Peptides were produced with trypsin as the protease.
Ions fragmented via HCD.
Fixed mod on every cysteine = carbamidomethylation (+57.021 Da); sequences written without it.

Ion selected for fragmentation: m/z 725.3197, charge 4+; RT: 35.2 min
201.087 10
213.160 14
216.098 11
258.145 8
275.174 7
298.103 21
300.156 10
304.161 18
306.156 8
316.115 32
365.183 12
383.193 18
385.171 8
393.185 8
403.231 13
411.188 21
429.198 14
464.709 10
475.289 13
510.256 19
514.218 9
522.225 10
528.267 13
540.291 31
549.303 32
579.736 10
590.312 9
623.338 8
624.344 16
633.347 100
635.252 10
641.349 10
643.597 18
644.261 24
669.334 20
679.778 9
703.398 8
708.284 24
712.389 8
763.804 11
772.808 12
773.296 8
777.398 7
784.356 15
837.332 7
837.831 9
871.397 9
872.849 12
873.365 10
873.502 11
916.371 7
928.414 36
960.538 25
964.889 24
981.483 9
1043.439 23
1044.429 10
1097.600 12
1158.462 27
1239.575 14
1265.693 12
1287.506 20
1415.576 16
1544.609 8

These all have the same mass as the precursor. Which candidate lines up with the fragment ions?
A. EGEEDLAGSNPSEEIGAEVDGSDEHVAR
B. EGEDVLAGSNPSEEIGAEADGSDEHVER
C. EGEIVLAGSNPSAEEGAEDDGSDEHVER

(C)

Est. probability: 99%
Ion assignments:
928.414 → y8
316.115 → b3
540.291 → y4
1158.462 → y10
644.261 → y11 2+
964.889 → y18 2+
708.284 → y13 2+
1043.439 → y9
411.188 → b4-H2O
298.103 → b3-H2O
669.334 → y5
1287.506 → y11
510.256 → b5-H2O
304.161 → y2
643.597 → y18 3+
1415.576 → y13
784.356 → y6
429.198 → b4
213.160 → internal IV
403.231 → y3
528.267 → b5
872.849 → y16 2+
772.808 → y14 2+
763.804 → y14-H2O 2+
216.098 → internal AGS
641.349 → b6
579.736 → y10 2+
522.225 → y9 2+
201.087 → internal AE
300.156 → internal GEI
464.709 → y8 2+
635.252 → y11-H2O 2+
837.831 → y15 2+ M+1
514.218 → internal PSAEE
871.397 → y7
679.778 → y12 2+
712.389 → b7
1544.609 → y14
623.338 → b6-H2O
385.171 → internal PSAE
837.332 → y15 2+
916.371 → y17 2+